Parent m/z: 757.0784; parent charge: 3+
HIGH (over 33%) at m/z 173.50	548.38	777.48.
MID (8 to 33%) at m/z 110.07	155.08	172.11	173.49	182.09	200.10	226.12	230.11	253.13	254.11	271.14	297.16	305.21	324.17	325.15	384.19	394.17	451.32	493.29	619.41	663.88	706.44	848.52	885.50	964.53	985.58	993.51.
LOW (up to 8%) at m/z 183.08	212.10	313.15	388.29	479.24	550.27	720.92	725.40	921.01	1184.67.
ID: QAAASATQTIAAAQHAASAPK[TMTpro]
Confidence: near certain
PTMs: a TMTpro tag on K21 | Molecular formula: C90[13C]7H162N28[15N]2O32 | Theoretical neutral mass: 2268.2147 Da | Matched intensity: 74% | Organism: Mus musculus | Stretches of unproven order: Q1-A2, T7-I10, A13-Q14
Peak annotations:
| m/z | ion |
|---|---|
| 548.38 | y2 |
| 777.48 | y5 |
| 271.14 | b3 |
| 848.52 | y6 |
| 254.11 | b3-NH3 |
| 706.44 | y4 |
| 200.10 | b2 |
| 985.58 | y7 |
| 110.07 | immonium H |
| 172.11 | a2 |
| 619.41 | y3 |
| 493.29 | y7(2+) |
| 964.53 | y17(2+) |
| 451.32 | y1 |
| 325.15 | b4-NH3 |
| 230.11 | internal TQ |
| 885.50 | y15(2+) |
| 663.88 | y11(2+) |
| 324.17 | b4-H2O |
| 253.13 | b3-H2O |
| 182.09 | b2-H2O |
| 305.21 | tag ion |
| 212.10 | internal TQ-H2O |
| 921.01 | y16(2+) |
| 183.08 | b2-NH3 |
| 1184.67 | y9 |

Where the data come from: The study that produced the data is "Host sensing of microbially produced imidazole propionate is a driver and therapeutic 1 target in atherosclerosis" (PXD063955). This one is from Mus musculus. The peptides come from proteins digested with trypsin. Note that the data were acquired on Orbitrap Fusion with HCD fragmentation.